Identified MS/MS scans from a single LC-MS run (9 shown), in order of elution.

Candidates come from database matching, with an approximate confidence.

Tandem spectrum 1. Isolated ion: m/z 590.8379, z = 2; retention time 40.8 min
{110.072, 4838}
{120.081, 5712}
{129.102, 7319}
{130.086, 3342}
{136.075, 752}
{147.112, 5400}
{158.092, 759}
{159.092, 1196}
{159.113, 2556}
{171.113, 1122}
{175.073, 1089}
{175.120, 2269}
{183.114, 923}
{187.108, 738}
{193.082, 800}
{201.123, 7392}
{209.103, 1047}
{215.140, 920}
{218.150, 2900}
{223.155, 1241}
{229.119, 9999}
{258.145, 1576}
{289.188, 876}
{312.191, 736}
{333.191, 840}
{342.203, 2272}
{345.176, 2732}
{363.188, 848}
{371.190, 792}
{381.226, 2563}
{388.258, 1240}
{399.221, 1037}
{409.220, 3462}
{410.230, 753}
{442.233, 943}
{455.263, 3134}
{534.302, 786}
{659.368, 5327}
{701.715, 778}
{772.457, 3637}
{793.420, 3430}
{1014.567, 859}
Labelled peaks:
147.112,y1
218.150,y2
289.188,y3
388.258,y4
659.368,y7
772.457,y8
455.263,y9²⁺
534.302,y11²⁺
201.123,b2
409.220,b4
793.420,b8
129.102,y1-H2O
130.086,y1-NH3
183.114,b2-H2O
381.226,a4
171.113,internal VA
209.103,internal AH
229.119,internal EV
110.072,imm. H
Peptide: ISAHIAAEVAAK, very high, 99%

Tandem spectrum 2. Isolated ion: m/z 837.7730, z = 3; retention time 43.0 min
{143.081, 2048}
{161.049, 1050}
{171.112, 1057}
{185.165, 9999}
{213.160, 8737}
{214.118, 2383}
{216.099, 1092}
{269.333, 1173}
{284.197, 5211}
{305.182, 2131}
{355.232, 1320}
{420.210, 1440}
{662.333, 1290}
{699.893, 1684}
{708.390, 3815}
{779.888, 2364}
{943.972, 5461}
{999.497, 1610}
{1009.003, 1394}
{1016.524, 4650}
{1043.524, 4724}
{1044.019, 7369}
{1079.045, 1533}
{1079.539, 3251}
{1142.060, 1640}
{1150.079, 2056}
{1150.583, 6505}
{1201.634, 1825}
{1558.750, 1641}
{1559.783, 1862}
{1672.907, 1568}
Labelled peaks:
305.182,y3
420.210,y4
662.333,y6
1016.524,y9
1201.634,y11
1558.750,y16
779.888,y16²⁺
943.972,y19²⁺
1043.524,y21²⁺
1079.045,y22²⁺
1150.079,y24²⁺
213.160,b2
284.197,b3
355.232,b4
999.497,y9-NH3
185.165,a2
143.081,internal AA
171.112,internal VA
214.118,internal AAA
216.099,internal QS
1044.019,y21²⁺ M+1
1079.539,y22²⁺ M+1
Peptide: LVAAAAQSQLGGGGEGKPKEELDTGK, high, 90%

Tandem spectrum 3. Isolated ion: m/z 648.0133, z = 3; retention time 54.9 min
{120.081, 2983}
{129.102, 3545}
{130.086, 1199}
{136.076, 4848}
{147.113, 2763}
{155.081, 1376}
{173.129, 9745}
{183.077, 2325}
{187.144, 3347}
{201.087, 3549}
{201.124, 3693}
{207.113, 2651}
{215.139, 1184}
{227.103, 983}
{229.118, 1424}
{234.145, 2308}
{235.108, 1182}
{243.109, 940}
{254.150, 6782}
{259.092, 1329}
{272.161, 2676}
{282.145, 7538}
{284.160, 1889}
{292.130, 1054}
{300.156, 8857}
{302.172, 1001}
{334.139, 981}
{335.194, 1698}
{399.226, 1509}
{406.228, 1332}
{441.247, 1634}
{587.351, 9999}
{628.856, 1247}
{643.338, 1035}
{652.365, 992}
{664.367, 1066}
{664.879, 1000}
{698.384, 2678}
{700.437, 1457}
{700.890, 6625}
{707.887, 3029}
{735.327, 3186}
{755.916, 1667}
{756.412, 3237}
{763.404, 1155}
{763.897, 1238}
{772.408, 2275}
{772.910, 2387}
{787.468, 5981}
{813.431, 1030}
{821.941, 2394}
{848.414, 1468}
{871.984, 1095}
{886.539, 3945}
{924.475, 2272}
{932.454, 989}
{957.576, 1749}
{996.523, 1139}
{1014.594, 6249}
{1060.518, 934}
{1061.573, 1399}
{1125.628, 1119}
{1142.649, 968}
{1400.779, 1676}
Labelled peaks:
147.113,y1
587.351,y5
700.437,y6
787.468,y7
886.539,y8
957.576,y9
1014.594,y10
1142.649,y11
628.856,y12²⁺
664.367,y13²⁺
707.887,y14²⁺
772.408,y15²⁺
821.941,y16²⁺
201.087,b2
300.156,b3
399.226,b4
129.102,y1-H2O
130.086,y1-NH3
1125.628,y11-NH3
763.404,y15-H2O²⁺
763.897,y15-NH3²⁺
813.431,y16-NH3²⁺
183.077,b2-H2O
282.145,b3-H2O
272.161,a3
173.129,internal TV-CO
201.124,internal TV
229.118,internal VE
243.109,internal NQ
441.247,internal PTNK
772.910,y15²⁺ M+1
Peptide: (+42.01)-GTVVESANQGAVSLPTNKK, very high, 99%

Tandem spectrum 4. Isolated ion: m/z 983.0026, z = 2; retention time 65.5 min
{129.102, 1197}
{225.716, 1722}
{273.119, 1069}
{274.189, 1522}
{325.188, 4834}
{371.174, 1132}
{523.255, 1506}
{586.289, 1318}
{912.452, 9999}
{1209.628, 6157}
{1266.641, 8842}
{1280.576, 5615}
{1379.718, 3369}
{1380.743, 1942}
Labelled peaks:
274.189,y2
912.452,y9
1209.628,y12
1266.641,y13
1379.718,y14
273.119,b3
586.289,b6
Peptide: TGNELALGPSIPGNGPTDVR, high, 90%

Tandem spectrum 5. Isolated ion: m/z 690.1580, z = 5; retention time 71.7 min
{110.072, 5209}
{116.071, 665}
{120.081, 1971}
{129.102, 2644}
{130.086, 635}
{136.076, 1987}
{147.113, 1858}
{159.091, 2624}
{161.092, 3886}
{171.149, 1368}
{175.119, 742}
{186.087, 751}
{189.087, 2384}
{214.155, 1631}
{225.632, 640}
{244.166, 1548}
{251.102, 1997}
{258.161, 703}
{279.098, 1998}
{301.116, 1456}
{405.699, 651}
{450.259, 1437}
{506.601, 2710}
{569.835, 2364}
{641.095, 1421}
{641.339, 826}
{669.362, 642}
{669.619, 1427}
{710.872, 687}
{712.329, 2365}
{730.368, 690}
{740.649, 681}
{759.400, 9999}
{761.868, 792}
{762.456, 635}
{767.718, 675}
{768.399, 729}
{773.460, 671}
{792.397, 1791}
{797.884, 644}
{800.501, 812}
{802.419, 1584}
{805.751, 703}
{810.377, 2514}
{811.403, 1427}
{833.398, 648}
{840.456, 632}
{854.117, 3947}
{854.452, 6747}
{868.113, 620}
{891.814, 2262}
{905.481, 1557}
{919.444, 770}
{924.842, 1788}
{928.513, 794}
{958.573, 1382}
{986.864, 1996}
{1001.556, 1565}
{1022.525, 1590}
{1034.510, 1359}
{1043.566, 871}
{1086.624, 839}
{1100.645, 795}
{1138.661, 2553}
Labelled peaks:
147.113,y1
244.166,y4²⁺
762.456,y6
450.259,y7²⁺
710.872,y12²⁺
759.400,y13²⁺
506.601,y13³⁺
854.117,y22³⁺
891.814,y23³⁺
924.842,y24³⁺
986.864,y25³⁺
189.087,b2
129.102,y1-H2O
130.086,y1-NH3
161.092,a2
186.087,internal GQ
301.116,internal DGQ
110.072,imm. H
120.081,imm. F
159.091,imm. W
854.452,y22³⁺ M+1
Peptide: TSDGQWVLPERPIIEAHPPDTAHHFQQVLK, high, 90%

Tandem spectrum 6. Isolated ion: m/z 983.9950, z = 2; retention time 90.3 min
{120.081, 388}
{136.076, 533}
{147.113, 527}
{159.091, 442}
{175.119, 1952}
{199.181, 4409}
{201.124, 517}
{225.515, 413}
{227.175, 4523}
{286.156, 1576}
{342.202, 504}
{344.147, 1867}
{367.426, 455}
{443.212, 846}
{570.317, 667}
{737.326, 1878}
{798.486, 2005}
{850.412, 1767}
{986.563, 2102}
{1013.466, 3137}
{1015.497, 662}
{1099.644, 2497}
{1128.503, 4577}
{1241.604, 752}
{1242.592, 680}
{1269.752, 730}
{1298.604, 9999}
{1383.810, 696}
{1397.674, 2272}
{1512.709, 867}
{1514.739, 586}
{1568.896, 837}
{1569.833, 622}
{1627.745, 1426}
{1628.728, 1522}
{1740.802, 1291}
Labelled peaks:
175.119,y1
737.326,y6
850.412,y7
1013.466,y8
1128.503,y9
1241.604,y10
1298.604,y11
1397.674,y12
1512.709,y13
1627.745,y14
1740.802,y15
227.175,b2
570.317,b5
286.156,y2-H2O
199.181,a2
342.202,internal LLD
344.147,internal LDD
443.212,internal LDDV
136.076,imm. Y
Peptide: ILLDDVGLDYIC(+57.02)TTAER, very high, 99%
Another precursor seems to contribute: VWIGQNGLLSTPAVSAVVR, 2+, precursor 984.06. Ions: y8 798.486, y10 986.563, y11 1099.644, y13 1269.752

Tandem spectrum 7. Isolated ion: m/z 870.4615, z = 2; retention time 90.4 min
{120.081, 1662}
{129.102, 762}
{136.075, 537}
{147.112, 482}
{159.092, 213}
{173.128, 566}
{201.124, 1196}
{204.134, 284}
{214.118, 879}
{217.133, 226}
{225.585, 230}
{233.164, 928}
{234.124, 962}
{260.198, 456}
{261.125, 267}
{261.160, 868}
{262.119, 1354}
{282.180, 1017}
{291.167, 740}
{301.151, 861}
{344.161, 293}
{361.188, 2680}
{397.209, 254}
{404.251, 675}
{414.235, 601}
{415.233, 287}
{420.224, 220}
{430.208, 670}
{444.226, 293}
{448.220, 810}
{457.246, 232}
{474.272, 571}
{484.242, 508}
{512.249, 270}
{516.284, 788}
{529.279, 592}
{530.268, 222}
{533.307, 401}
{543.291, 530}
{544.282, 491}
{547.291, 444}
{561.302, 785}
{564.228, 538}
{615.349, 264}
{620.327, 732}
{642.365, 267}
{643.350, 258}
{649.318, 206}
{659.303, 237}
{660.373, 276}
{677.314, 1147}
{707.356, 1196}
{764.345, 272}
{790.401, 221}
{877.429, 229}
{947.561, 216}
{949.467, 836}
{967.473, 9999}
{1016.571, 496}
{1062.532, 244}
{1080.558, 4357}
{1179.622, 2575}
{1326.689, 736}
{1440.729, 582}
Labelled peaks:
147.112,y1
204.134,y2
291.167,y3
404.251,y4
620.327,y6
707.356,y7
967.473,y9
484.242,y9²⁺
1080.558,y10
1179.622,y11
1326.689,y12
1440.729,y13
201.124,b2
414.235,b4
561.302,b5
660.373,b6
129.102,y1-H2O
949.467,y9-H2O
282.180,b3-H2O
397.209,b4-NH3
543.291,b5-H2O
544.282,b5-NH3
642.365,b6-H2O
643.350,b6-NH3
173.128,a2
533.307,a5
214.118,internal VN
234.124,internal NF-CO
261.125,internal PY
262.119,internal NF
301.151,internal SVN
361.188,internal VNF
448.220,internal SVNF
474.272,internal NFVL
564.228,internal PYSSE
677.314,internal PYSSEL
120.081,imm. F
136.075,imm. Y
Peptide: LSVNFVLPYSSELSGK, very high, 99%

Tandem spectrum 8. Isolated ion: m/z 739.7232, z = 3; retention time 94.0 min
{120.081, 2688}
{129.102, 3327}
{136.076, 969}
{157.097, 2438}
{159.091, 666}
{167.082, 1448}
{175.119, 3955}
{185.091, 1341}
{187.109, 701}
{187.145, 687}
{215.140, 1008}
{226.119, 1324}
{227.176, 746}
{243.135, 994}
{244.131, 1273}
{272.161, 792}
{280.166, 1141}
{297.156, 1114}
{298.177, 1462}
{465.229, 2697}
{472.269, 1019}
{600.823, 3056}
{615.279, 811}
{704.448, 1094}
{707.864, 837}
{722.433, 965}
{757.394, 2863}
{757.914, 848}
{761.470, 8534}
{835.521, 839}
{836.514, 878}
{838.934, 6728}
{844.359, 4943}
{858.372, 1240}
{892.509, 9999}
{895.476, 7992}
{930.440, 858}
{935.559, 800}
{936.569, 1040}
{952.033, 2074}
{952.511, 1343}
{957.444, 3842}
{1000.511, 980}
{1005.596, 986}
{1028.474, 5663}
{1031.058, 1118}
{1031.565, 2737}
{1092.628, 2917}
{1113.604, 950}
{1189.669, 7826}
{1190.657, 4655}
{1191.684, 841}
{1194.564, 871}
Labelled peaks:
175.119,y1
704.448,y6
761.470,y7
892.509,y8
1005.596,y9
1092.628,y10
1189.669,y11
187.109,b2
244.131,b3
615.279,b6
844.359,b8
957.444,b9
1028.474,b10
226.119,b3-H2O
1194.564,b12-H2O
157.097,internal PS-CO
167.082,internal PS-H2O
185.091,internal PS
227.176,internal LI
280.166,internal PSI-H2O
298.177,internal PSI
120.081,imm. F
136.076,imm. Y
Peptide: VSGYHADNIAPSIMGGFVLIR, very high, 99%

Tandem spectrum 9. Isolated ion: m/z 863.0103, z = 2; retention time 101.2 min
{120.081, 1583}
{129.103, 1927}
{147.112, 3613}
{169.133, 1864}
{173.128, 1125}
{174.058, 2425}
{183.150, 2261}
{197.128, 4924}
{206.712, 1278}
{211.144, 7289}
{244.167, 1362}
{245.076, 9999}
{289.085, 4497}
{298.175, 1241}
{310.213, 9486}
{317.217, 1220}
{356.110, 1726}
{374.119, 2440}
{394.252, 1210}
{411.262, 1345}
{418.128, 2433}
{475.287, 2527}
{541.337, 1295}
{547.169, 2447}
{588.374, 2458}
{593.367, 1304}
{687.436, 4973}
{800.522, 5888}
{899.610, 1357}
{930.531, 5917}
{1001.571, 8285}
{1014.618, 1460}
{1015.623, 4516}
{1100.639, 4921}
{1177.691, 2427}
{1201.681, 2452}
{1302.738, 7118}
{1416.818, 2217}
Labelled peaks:
147.112,y1
930.531,y10
1001.571,y11
1100.639,y12
1201.681,y13
1302.738,y14
211.144,b2
310.213,b3
129.103,y1-H2O
183.150,a2
169.133,internal PV-CO
197.128,internal PV
411.262,internal PVIT
Peptide: IPVITTVAGALATADAIK, high, 90%

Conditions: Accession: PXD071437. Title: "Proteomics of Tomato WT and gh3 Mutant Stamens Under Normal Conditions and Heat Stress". Taxonomy: Solanum lycopersicum. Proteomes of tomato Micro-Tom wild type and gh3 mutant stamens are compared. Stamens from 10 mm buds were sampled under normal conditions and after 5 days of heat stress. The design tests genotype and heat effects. Experimental condition: strain: Micro-Tom; material: stamens from 10 mm floral buds. The digestion used trypsin. Measured on Q Exactive.